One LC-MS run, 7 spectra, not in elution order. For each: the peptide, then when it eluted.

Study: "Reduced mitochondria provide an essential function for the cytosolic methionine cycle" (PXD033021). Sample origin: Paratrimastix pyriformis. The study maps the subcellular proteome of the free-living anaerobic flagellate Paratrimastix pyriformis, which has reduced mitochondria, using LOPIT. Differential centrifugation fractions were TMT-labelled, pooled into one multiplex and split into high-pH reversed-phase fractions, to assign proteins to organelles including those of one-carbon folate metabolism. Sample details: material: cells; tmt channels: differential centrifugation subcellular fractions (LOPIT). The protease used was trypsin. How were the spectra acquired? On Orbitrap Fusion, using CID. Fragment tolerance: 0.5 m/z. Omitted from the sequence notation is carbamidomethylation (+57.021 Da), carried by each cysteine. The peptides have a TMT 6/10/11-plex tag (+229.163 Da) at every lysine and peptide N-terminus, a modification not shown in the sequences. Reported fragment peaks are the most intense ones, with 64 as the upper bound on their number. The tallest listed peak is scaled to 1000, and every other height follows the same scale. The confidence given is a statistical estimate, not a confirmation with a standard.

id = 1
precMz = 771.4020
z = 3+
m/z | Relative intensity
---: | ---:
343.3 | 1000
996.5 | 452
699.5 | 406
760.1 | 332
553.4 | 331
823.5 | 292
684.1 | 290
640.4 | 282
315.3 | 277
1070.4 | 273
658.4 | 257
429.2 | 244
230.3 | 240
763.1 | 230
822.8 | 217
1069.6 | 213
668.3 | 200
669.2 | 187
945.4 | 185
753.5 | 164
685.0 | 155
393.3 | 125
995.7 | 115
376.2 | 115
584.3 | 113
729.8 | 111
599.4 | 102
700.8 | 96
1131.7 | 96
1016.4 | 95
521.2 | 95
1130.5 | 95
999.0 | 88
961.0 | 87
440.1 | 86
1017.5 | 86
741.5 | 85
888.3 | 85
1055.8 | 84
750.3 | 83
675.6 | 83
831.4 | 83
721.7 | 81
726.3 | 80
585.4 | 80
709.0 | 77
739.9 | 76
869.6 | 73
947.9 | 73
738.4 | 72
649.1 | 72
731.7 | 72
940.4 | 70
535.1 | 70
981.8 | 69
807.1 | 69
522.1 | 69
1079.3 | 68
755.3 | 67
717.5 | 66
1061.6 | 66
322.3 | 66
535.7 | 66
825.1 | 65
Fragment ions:
y(2) +FR: 322.3
y(3) +A: 393.3
y(4) +Q: 521.2
y(5) +F: 668.3
y(6) +Y: 831.4
y(7) +N: 945.4
y(8) +A: 1016.4
y(9) +N: 1130.5
b(4): 584.3
b(5) +D: 699.5
b(8) +PSG: 940.4
b(9) +E: 1069.6
b(11)++ +LN: 649.1
b(13)++ +AN: 741.5
b(14)++ +Y: 822.8
y(3)-NH3: 376.2
y(17)-H2O++: 947.9
b(12)-H2O++: 675.6
Peptide: AVAIDPSGELNANYFQAFR
Confidence: confident, 99%
RT (min): 136.4

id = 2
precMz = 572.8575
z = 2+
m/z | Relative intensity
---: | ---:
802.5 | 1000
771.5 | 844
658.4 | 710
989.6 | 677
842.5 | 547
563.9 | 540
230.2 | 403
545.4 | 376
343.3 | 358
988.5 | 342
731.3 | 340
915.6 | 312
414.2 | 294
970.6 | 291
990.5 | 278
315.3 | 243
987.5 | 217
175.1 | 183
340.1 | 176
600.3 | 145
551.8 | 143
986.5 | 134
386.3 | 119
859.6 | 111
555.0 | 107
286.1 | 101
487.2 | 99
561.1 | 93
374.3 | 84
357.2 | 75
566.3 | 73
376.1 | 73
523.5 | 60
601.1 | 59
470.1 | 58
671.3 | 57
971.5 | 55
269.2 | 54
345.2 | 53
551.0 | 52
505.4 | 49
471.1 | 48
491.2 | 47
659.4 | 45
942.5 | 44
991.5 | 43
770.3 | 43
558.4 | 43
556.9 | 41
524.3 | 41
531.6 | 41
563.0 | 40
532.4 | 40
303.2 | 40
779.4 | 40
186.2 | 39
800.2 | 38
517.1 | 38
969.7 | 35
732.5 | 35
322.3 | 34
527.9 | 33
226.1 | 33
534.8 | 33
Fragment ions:
y(1) +R: 175.1
y(2) +Q: 303.2
y(3) +A: 374.3
y(4) +L: 487.2
y(5) +I: 600.3
y(6) +M: 731.3
y(7) +A: 802.5
b(1) +L: 343.3
b(2) +A: 414.2
b(3) +M: 545.4
b(4) +I: 658.4
b(5) +L: 771.5
b(6) +A: 842.5
b(7) +Q: 970.6
y(2)-NH3: 286.1
y(3)-NH3: 357.2
a(1): 315.3
a(2): 386.3
prec-H2O++: 563.9
b(4) isotope: 659.4
y(6) isotope: 732.5
b(7) isotope: 971.5
Peptide: LAMILAQR
Confidence: confident, 99%
RT (min): 105.0

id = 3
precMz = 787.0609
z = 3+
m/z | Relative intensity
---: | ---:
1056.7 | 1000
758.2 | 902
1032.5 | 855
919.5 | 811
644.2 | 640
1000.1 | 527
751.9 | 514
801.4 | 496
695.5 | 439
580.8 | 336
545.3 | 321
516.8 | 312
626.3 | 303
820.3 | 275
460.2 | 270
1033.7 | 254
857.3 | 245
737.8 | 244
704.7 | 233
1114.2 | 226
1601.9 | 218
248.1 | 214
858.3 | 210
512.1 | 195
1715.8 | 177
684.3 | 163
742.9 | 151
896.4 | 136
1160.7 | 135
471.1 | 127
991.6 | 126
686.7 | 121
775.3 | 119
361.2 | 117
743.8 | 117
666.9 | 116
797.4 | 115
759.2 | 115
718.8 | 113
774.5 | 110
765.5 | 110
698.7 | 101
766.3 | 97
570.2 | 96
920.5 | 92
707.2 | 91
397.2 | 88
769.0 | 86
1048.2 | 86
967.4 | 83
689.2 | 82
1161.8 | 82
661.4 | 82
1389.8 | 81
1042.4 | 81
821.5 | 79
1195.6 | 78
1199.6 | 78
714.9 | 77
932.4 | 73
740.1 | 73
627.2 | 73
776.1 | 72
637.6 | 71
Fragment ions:
y(2) +DN: 248.1
y(3) +L: 361.2
y(6) +PDA: 644.2
y(7) +N: 758.2
y(8) +V: 857.3
y(11) +NDI: 1199.6
b(4): 707.2
b(5) +L: 820.3
b(6) +V: 919.5
b(6)++: 460.2
b(7) +I: 1032.5
b(7)++: 516.8
b(8)++ +G: 545.3
b(9) +A: 1160.7
b(9)++: 580.8
b(11)++ +ND: 695.5
b(12)++ +I: 751.9
b(13) +V: 1601.9
b(13)++: 801.4
b(14) +N: 1715.8
b(17)++ +PDA: 1000.1
b(18)++ +L: 1056.7
b(19)++ +D: 1114.2
y(6)-H2O: 626.3
b(4)-H2O: 689.2
b(12)-H2O++: 742.9
y(7) isotope: 759.2
b(5) isotope: 821.5
b(6) isotope: 920.5
b(7) isotope: 1033.7
b(9) isotope: 1161.8
Peptide: TDCTLVIGANDIVNPDALDN
Confidence: confident, 99%
RT (min): 148.1

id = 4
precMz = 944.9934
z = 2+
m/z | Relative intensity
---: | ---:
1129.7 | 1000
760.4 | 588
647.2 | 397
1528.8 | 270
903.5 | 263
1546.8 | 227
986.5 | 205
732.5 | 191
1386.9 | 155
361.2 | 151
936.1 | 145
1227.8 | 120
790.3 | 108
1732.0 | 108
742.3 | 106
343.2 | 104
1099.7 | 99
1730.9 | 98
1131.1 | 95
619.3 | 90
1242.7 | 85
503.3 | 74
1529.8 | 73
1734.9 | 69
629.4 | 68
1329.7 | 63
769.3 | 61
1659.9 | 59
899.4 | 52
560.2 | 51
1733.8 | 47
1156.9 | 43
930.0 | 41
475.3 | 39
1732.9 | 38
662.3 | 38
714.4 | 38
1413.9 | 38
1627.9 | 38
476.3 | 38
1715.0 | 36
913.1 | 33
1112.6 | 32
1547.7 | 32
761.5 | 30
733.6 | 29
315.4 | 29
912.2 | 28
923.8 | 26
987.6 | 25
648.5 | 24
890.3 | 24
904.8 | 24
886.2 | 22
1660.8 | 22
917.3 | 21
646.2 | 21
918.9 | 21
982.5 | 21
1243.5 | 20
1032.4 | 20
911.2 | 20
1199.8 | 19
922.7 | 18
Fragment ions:
y(3) +VSR: 361.2
y(5) +WD: 662.3
y(7) +GA: 790.3
y(8) +L: 903.5
y(9) +E: 1032.4
y(10) +P: 1129.7
y(11) +I: 1242.7
y(12) +S: 1329.7
y(13) +G: 1386.9
y(14) +C: 1546.8
b(1) +L: 343.2
b(2) +C: 503.3
b(3) +G: 560.2
b(4) +S: 647.2
b(5) +I: 760.4
b(7) +PE: 986.5
b(8) +L: 1099.7
b(9) +G: 1156.9
b(10) +A: 1227.8
b(11) +W: 1413.9
b(12) +D: 1528.8
b(13) +V: 1627.9
b(14) +S: 1715.0
y(10)-NH3: 1112.6
b(4)-H2O: 629.4
b(5)-H2O: 742.3
a(1): 315.4
a(2): 475.3
a(4): 619.3
a(5): 732.5
prec-H2O++: 936.1
b(5) isotope: 761.5
b(7) isotope: 987.6
y(11) isotope: 1243.5
y(14) isotope: 1547.7
Peptide: LCGSIPELGAWDVSR
Confidence: confident, 99%
RT (min): 129.7

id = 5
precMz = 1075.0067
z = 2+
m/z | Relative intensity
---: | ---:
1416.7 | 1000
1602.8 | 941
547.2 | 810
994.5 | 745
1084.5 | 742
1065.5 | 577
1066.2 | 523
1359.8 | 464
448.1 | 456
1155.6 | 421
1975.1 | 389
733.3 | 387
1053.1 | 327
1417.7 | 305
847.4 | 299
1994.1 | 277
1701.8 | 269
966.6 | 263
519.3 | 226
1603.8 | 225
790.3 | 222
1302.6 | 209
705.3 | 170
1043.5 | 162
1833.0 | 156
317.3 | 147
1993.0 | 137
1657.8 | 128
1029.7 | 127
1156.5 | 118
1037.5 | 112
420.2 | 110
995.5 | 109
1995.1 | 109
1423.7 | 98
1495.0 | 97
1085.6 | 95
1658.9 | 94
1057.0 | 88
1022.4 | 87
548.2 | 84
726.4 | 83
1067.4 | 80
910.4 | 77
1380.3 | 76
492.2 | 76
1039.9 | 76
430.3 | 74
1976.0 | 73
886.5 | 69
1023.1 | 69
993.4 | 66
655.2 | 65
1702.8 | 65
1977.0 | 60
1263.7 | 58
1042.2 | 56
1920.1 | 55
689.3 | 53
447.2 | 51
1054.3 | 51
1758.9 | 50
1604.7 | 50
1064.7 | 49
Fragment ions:
y(4): 492.2
y(5) +Y: 655.2
y(6) +A: 726.4
y(7) +C: 886.5
y(9) +PT: 1084.5
y(10) +A: 1155.6
y(11) +F: 1302.6
y(12) +G: 1359.8
y(13) +G: 1416.7
y(14) +W: 1602.8
y(15) +V: 1701.8
y(16) +M: 1833.0
b(1) +S: 317.3
b(2) +M: 448.1
b(3) +V: 547.2
b(4) +W: 733.3
b(5) +G: 790.3
b(6) +G: 847.4
b(7) +F: 994.5
b(8) +A: 1065.5
b(10) +PT: 1263.7
b(11) +C: 1423.7
b(13) +AY: 1657.8
b(14) +T: 1758.9
b(16) +TD: 1975.1
b(2)-H2O: 430.3
a(2): 420.2
a(3): 519.3
a(4): 705.3
a(7): 966.6
a(8): 1037.5
prec-H2O++: 1066.2
b(3) isotope: 548.2
b(7) isotope: 995.5
y(9) isotope: 1085.6
y(10) isotope: 1156.5
y(13) isotope: 1417.7
y(14) isotope: 1603.8
b(13) isotope: 1658.9
y(15) isotope: 1702.8
b(16) isotope: 1976.0
Peptide: SMVWGGFAPTCAYTTDR
Confidence: confident, 99%
RT (min): 118.2

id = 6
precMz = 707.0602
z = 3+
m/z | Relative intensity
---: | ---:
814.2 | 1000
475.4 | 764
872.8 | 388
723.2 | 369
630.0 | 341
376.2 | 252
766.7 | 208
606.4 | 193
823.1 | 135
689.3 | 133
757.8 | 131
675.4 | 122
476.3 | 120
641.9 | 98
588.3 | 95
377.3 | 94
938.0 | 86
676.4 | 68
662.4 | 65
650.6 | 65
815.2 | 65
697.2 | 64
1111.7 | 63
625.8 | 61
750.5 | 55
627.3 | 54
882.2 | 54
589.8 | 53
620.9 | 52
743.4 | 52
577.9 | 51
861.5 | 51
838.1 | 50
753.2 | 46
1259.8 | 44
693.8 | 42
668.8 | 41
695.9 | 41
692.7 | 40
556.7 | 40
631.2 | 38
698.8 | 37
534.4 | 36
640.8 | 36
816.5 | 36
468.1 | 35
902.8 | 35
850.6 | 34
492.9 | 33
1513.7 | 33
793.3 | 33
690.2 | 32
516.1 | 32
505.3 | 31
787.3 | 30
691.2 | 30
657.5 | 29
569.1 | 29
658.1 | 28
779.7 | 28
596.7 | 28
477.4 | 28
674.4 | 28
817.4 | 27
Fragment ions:
y(1) +K: 376.2
y(2) +V: 475.4
y(3) +I: 588.3
y(4) +S: 675.4
y(5) +W: 861.5
y(7)++ +QF: 569.1
b(8): 1111.7
b(9)++ +F: 630.0
b(10)++ +W: 723.2
b(11)++ +S: 766.7
b(12)++ +I: 823.1
b(13)++ +V: 872.8
y(4)-H2O: 657.5
b(4)-H2O: 674.4
b(11)-H2O: 1513.7
b(12)-H2O++: 814.2
b(11)-H2O++ or b(11)-NH3++: 757.8
y(4) isotope: 676.4
Peptide: FVDTSFGQFWSIVK
Confidence: confident, 99%
RT (min): 162.4

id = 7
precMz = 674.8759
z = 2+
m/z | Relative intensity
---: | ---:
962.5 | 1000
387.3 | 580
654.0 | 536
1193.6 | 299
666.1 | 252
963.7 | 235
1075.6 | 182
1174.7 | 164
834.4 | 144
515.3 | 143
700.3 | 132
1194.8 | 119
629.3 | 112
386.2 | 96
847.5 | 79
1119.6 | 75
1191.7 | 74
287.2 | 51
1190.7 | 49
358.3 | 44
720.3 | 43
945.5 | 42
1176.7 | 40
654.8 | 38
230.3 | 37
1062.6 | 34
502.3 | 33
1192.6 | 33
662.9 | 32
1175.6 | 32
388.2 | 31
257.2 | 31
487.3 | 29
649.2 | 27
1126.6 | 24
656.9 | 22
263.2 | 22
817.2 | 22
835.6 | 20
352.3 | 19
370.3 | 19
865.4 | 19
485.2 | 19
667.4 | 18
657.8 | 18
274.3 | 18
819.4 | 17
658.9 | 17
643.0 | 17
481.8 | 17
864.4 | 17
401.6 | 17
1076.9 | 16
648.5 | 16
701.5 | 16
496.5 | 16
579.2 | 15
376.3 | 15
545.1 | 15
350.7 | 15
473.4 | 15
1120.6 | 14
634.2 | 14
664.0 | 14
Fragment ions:
y(3) +IVR: 387.3
y(4) +D: 502.3
y(5) +F: 649.2
y(6) +A: 720.3
y(7) +N: 834.4
y(9) +VE: 1062.6
b(1) +G: 287.2
b(2) +V: 386.2
b(3) +E: 515.3
b(4) +N: 629.3
b(5) +A: 700.3
b(6) +F: 847.5
b(7) +D: 962.5
b(8) +I: 1075.6
b(9) +V: 1174.7
y(2)-NH3: 257.2
a(2): 358.3
a(3): 487.3
prec-H2O++: 666.1
y(3) isotope: 388.2
b(5) isotope: 701.5
y(7) isotope: 835.6
b(9) isotope: 1175.6
Peptide: GVENAFDIVR
Confidence: confident, 99%
RT (min): 98.6